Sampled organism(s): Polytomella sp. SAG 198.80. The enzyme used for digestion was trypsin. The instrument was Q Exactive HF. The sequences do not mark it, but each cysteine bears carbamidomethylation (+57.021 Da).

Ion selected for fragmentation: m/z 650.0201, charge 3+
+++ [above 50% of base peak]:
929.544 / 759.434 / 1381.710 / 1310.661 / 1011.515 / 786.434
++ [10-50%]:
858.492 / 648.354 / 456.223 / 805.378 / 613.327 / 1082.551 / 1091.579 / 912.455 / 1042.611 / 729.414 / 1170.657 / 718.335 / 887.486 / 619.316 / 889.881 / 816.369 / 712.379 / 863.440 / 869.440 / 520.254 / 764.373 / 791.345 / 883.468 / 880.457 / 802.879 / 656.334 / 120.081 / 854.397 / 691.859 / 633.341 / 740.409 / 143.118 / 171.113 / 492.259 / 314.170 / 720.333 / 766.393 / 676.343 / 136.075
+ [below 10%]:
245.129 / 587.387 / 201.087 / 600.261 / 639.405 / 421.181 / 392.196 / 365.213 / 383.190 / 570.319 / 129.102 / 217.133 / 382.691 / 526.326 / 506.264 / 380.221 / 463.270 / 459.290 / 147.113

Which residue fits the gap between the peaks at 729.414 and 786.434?
The difference is 57.020, which corresponds to glycine (G), residue mass 57.021.

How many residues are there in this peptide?
It has 19 residues.

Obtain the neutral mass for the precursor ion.
Evaluating 3 × (m/z − 1.00728) gives 1947.038 Da.

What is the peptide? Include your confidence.
1. AELVLLAM[Oxidation]GFTGPEATLAK [99%]

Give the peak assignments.
imm F	120.081
y1-18	129.102
y1	147.113
b2	201.087
b3	314.170
y7^2	365.213
b5	526.326
b6	639.405
y7-17	712.379
y7	729.414
y8	786.434
y9	887.486
y11	1091.579

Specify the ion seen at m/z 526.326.
The ion b5 accounts for m/z 526.326: the first 5 residues (AELVL), charge 1+.

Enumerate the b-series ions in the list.
b2, b3, b5 and b6.